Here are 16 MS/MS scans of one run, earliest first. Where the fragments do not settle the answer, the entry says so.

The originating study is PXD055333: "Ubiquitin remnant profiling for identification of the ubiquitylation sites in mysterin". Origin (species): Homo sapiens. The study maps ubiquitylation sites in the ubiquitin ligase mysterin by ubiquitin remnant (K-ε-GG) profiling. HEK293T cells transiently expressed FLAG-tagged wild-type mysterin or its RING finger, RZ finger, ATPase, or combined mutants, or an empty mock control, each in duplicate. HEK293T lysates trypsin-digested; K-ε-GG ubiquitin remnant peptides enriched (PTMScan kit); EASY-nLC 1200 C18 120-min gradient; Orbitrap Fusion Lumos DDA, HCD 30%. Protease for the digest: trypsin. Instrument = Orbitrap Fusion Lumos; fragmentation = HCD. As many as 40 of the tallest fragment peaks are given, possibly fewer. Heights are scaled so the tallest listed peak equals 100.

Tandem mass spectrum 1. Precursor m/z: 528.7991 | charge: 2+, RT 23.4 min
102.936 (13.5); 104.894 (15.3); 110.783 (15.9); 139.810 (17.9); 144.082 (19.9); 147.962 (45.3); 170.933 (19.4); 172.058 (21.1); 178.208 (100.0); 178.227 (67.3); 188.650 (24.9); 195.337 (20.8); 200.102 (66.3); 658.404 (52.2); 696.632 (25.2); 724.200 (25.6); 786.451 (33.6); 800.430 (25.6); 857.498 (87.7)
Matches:
* AQAQLQK[+114.0429]R (0.90)
Peak annotations:
857.50,y6
200.10,b2
658.40,y4
786.45,y5

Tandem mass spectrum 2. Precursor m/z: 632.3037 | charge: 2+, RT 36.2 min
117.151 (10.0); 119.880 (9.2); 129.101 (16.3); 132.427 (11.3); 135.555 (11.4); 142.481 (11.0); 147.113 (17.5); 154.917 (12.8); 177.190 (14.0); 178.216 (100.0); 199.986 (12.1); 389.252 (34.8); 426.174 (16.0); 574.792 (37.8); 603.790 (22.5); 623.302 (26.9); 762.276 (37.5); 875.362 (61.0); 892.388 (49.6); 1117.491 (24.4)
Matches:
* DRDMDELK[+114.0429]K (0.98)
Peak annotations:
875.36,b7
574.79,y8++
762.28,b6
389.25,y2
623.30,precursor-H2O++
1117.49,b8
147.11,y1
129.10,y1-H2O

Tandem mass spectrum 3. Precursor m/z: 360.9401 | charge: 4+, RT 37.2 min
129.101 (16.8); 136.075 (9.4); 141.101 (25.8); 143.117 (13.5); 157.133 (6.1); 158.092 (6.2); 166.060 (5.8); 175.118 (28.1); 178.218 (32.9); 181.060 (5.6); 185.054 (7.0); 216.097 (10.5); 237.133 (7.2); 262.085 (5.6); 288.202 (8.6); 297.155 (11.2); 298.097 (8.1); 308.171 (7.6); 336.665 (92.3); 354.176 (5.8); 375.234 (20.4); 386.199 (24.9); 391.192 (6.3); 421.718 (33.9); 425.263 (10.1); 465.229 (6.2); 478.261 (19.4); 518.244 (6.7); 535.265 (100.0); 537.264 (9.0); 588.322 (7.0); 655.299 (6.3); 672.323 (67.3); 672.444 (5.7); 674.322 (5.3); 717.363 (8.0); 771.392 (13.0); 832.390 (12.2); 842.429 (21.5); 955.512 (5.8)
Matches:
* NEK[+114.0429]IAVHC[+57.0215]TVR (0.99)
Peak annotations:
535.27,y4
336.67,y5++
672.32,y5
421.72,y7++
175.12,y1
386.20,y6++
842.43,y7
375.23,y3
478.26,y8++
771.39,y6
216.10,a2
298.10,internal HC[+57.0215]
308.17,internal AVH
237.13,internal VH
655.30,y5-NH3
158.09,y1-NH3
955.51,y8
262.09,internal C[+57.0215]T

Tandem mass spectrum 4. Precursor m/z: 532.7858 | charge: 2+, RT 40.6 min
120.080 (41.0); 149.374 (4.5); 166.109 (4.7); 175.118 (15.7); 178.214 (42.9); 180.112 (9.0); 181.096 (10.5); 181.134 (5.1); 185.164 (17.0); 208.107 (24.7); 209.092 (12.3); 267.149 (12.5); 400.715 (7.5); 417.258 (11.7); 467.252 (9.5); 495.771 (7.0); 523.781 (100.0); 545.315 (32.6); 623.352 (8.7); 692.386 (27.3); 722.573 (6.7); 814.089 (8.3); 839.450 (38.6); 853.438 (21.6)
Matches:
* QPFFQK[+114.0429]R (0.99)
Peak annotations:
523.78,precursor-H2O++
120.08,F immonium
839.45,y5
545.32,y3
692.39,y4
208.11,b2-H2O
175.12,y1
209.09,b2-NH3
417.26,y2

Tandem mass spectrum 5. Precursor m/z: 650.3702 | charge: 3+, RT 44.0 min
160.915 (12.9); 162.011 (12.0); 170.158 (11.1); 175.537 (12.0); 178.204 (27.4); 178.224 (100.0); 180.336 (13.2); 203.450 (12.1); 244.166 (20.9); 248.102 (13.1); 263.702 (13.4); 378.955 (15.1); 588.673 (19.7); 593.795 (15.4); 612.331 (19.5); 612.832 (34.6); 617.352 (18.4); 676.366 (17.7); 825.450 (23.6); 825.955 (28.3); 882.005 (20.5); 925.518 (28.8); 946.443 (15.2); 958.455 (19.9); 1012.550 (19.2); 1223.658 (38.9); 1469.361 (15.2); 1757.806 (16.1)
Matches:
* VSLANLKPNPGSK[+114.0429]KPER (0.50)
* VSLANLKPNPGSKK[+114.0429]PER (0.40)
Too few site-determining ions to place the modification firmly.
Peak annotations under the best match:
1223.66,y10
925.52,y16++
825.96,y14++ isotope
825.45,y14++
882.01,y15++
612.33,y10++
1012.55,y8
676.37,y11++

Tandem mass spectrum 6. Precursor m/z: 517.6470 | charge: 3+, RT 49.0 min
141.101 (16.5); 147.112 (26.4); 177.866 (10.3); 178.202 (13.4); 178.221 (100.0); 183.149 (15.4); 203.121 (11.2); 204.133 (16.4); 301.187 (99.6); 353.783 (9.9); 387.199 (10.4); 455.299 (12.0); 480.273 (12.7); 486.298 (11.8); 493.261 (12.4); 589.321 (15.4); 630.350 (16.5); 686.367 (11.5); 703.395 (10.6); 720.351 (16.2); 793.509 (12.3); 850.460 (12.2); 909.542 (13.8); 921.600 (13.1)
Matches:
* K[+114.0429]VLKPIQLTDPGK (0.80)
* KVLK[+114.0429]PIQLTDPGK (0.10)
Too few site-determining ions to place the modification firmly.
Peak annotations under the best match:
301.19,y3
147.11,y1
630.35,y6
204.13,y2
921.60,b7
455.30,b3

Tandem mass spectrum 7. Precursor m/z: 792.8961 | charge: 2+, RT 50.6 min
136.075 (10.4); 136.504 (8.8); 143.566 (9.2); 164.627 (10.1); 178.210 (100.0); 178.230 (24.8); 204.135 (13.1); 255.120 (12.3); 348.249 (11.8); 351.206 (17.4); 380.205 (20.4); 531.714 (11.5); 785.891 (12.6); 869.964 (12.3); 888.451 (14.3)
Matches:
* K[+114.0429]HLTSMATSYFGK (0.90)
Peak annotations:
380.21,b2
351.21,y3
204.14,y2
136.08,Y immonium

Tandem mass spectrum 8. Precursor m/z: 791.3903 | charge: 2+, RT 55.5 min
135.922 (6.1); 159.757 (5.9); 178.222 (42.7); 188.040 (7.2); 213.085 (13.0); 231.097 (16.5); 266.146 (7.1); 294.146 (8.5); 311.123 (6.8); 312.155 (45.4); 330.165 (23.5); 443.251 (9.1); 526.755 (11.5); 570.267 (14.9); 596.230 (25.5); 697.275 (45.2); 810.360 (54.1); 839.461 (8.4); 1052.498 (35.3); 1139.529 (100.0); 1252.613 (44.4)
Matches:
* ETVISK[+114.0429]LTTC[+57.0215]C[+57.0215]R (0.99)
Peak annotations:
1139.53,y8
810.36,y6
312.16,b3-H2O
697.28,y5
1252.61,y9
1052.50,y7
596.23,y4
330.17,b3
231.10,b2
570.27,y8++
213.09,b2-H2O
526.76,y7++
443.25,b4

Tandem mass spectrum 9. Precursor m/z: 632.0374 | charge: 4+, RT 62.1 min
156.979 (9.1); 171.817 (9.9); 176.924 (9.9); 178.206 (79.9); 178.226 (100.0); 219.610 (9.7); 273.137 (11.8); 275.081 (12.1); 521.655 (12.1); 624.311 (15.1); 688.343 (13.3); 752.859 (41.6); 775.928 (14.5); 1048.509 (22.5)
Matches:
* C[+57.0215]NMK[+114.0429]MELEQANEREC[+57.0215]EVLK (0.60)
* something unlisted (0.40)
Peak annotations:
752.86,y12++
624.31,y10++
688.34,y11++
275.08,b2

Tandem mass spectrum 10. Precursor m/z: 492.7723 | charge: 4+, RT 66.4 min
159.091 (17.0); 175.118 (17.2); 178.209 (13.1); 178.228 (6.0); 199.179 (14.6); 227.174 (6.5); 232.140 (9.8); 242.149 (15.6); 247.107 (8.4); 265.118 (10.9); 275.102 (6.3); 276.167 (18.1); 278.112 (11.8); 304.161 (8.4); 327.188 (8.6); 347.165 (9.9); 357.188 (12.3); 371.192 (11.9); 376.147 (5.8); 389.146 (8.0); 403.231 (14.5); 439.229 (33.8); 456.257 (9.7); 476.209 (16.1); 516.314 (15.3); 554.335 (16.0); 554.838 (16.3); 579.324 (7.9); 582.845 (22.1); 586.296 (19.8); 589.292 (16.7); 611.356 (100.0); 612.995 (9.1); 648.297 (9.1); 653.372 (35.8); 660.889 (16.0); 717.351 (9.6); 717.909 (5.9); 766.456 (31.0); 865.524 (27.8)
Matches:
* LQEYNVGGK[+114.0429]VIHLVER (0.99)
Peak annotations:
611.36,y10++
653.37,y5
766.46,y6
865.52,y7
582.85,y9++
175.12,y1
554.84,y8++ isotope
660.89,y11++
554.34,y8++
242.15,b2
516.31,y4
403.23,y3
357.19,internal GGK[+114.0429]
371.19,b3
278.11,internal YN
456.26,internal VGGK[+114.0429]
648.30,b5
327.19,y5++
304.16,y2
717.91,y12++

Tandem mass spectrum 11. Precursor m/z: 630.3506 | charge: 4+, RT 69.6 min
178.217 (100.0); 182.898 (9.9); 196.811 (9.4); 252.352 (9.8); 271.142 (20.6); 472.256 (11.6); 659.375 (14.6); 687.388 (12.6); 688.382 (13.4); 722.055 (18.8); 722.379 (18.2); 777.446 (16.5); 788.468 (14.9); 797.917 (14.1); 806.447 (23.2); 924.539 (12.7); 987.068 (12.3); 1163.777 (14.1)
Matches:
* IK[+114.0429]TGPVTLHTQTAIHFAEQIAK (0.60)
* something unlisted (0.40)
Peak annotations:
806.45,y7
659.38,y6
797.92,y14++
924.54,b8
687.39,b12-H2O++
472.26,y8++

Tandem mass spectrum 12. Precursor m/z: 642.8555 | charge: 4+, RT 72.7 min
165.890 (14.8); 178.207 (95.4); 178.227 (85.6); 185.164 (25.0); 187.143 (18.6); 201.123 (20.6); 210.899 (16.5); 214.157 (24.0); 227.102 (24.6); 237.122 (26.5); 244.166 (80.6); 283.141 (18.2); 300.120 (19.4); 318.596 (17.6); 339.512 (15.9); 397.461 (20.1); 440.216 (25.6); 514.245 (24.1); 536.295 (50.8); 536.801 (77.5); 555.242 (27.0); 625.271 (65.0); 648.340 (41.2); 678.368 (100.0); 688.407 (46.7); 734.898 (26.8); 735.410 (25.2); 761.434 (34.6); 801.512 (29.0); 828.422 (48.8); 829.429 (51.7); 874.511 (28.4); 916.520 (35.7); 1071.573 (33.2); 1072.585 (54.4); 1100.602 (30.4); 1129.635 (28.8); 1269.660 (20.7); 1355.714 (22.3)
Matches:
* KTILSNQTVDIPENVDITLK[+114.0429]GR (0.60)
* something unlisted (0.40)
Peak annotations:
678.37,y11++
688.41,y5
916.52,y7
1100.60,b10
1129.64,y9
555.24,internal PENVD
734.90,y12++
440.22,internal PENV
1355.71,y11

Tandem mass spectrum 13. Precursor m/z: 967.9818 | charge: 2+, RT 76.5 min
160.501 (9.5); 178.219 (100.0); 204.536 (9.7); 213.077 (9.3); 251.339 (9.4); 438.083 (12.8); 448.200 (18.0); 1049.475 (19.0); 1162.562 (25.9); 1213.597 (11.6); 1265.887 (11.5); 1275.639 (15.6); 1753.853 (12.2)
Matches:
* LGSC[+57.0215]K[+114.0429]LIEEVMIGEDK (0.90)
Peak annotations:
1162.56,y10
1049.48,y9
448.20,y4
1275.64,y11

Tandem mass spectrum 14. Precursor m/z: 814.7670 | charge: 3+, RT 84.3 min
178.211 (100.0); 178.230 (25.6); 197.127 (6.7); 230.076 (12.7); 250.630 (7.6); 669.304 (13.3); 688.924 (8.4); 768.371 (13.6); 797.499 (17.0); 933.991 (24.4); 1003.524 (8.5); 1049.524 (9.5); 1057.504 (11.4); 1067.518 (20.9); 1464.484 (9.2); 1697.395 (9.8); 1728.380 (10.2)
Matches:
* KLTWLYQLSK[+114.0429]GELVTNC[+57.0215]FK (0.35)
* K[+114.0429]LTWLYQLSKGELVTNC[+57.0215]FK (0.25)
* something unlisted (0.40)
Too few site-determining ions to place the modification firmly.
Peak annotations under the best match:
1067.52,y9
768.37,y6
669.30,y5
1049.52,y9-H2O

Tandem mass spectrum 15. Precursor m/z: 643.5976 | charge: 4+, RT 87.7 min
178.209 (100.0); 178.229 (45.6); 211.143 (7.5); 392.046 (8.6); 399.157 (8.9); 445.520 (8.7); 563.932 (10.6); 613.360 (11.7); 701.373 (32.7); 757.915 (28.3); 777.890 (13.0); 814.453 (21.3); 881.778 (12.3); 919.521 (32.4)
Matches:
* VYGPSTEPLLLLEEIEKENK[+114.0429]R (0.30)
* VYGPSTEPLLLLEEIEK[+114.0429]ENKR (0.30)
* something unlisted (0.40)
Too few site-determining ions to place the modification firmly.
Peak annotations under the best match:
701.37,y10++
919.52,y14++
757.92,y11++
814.45,y12++
613.36,y14+++

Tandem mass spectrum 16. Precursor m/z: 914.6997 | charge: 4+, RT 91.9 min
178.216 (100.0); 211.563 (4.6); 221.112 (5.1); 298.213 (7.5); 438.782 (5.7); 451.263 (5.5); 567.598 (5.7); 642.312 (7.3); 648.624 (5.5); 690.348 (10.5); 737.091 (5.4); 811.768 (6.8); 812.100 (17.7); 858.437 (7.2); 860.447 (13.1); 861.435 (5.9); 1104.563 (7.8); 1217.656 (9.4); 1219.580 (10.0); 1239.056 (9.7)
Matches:
* [-17.0265]-QLQDMQDVGKVDAAWEPSK[+114.0429]NTLIMGLGTQGAEK (0.40)
* [-17.0265]-QLQDMQDVGK[+114.0429]VDAAWEPSKNTLIMGLGTQGAEK (0.20)
* something unlisted (0.40)
Too few site-determining ions to place the modification firmly.
Peak annotations under the best match:
860.45,y9
690.35,y7
1217.66,y12
1104.56,y11